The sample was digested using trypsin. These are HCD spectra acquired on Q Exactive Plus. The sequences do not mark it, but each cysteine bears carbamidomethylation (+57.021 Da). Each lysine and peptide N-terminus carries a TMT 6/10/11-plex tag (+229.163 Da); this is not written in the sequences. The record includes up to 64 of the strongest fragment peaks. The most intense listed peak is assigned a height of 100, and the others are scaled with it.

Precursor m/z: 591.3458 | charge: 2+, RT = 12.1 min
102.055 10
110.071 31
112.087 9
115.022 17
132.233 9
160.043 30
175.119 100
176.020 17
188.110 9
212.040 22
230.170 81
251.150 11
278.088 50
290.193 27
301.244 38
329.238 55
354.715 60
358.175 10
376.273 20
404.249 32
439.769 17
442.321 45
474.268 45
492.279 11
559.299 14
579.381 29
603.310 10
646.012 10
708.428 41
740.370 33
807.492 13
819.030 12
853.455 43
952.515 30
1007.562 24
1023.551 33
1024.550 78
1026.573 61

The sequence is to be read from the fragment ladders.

Precursor neutral mass is 1180.677 Da (m/z 591.3458, charge state 2+).

For the y series, read from the C-terminus and start from water plus a proton (19.018):
y1 175.119: +156.101 = R
y? 474.268: +299.149 = maybe L/I + W; order not shown
y? 603.310: +129.042 = E
y? 740.370: +137.060 = H
y? 853.455: +113.085 = L/I
What is left from the last y ion to MH+: 328.23 = V with the terminal +229.16

b series | from N-terminus | start H+ (1.007):
b1 329.238: +328.231 = V with the terminal +229.16
b2 442.321: +113.083 = L/I
b3 579.381: +137.060 = H
b4 708.428: +129.047 = E
b5 807.492: +99.064 = V
b7 1007.562: +200.070 = maybe A + E; order not shown
What is left from the last b ion to MH+ less water: 156.11 = R

Partial sequence: VLHEV<gap 200.070>R. L is written for L/I.

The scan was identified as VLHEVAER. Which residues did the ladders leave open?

AE weighs 200.080, for the gap of 200.070.
Calculated mass 1180.677 Da; observed 1180.677 Da.

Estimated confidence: 99%
Ions assigned:
* 175.119 = y1
* 230.170 = tag ion
* 354.715 = b4++
* 329.238 = b1
* 442.321 = b2
* 474.268 = y4
* 853.455 = y7
* 708.428 = b4
* 301.244 = a1
* 740.370 = y6
* 404.249 = b5++
* 110.071 = imm. H
* 579.381 = b3
* 1007.562 = b7
* 439.769 = b6++
* 807.492 = b5
* 251.150 = internal-LH
* 358.175 = y3-NH3
* 603.310 = y5
* 102.055 = imm. E
* 112.087 = imm. R-NH3